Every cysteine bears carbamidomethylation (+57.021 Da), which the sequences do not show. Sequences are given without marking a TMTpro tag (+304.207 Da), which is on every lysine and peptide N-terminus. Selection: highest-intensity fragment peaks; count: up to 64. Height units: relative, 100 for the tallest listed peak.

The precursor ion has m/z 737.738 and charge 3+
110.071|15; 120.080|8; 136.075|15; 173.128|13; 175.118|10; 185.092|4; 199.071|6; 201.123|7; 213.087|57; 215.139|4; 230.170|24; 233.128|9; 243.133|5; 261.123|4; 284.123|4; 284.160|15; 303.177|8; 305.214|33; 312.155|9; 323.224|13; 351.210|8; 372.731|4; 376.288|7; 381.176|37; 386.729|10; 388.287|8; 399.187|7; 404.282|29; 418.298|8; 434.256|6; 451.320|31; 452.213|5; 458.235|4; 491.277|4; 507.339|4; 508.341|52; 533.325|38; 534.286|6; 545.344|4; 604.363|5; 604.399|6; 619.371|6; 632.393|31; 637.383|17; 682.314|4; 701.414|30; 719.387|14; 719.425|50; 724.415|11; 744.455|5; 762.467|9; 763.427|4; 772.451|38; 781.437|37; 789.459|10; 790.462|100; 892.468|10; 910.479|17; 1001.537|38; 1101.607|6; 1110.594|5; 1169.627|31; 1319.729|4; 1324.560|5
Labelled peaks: 173.128 is SI-CO internal | 185.092 is PD-CO internal | 201.123 is SI internal | 213.087 is PD internal | 215.139 is IE-CO internal | 243.133 is IE internal | 284.123 is APD internal | 305.214 is tag ion | 312.155 is PDV internal | 376.288 is a1+ | 399.187 is PDVS internal | 404.282 is b1+ | 451.320 is y1+ | 508.341 is y2+ | 533.325 is b2+ | 604.399 is a3+ | 619.371 is y3-H2O+ | 632.393 is b3+ | 637.383 is y3+ | 701.414 is b4-H2O+ | 719.425 is b4+ | 724.415 is y4+ | 762.467 is a5+ | 763.427 is y5-H2O+ | 772.451 is b5-H2O+ | 781.437 is y5+ | 790.462 is b5+ | 892.468 is y6-H2O+ | 910.479 is y6+ | 1101.607 is b8+ | 1110.594 is y8+
Likeliest peptide: VEVSAPDVSIEGSEGK
Estimated probability: 99%
Modifications: only the fixed ones
Chemical formula: C83[13C]14H161N19[15N]4O34
Cleavages seen: 12 of 15
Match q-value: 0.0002
Source protein: AHNAK nucleoprotein (Ahnak, E9Q616)
Residues: 784-799
Taxon: Mus musculus
Precursor neutral mass: 2210.192 Da
Residues whose order the peaks leave open: P6-V8, S9-I10

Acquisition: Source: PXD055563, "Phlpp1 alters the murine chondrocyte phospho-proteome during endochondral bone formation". The biological source of the sample is Mus musculus. The sample: material: chondrocytes; extract: total protein (unenriched); fraction: 06. Digestion enzyme: trypsin. Instrument = Orbitrap Fusion Lumos.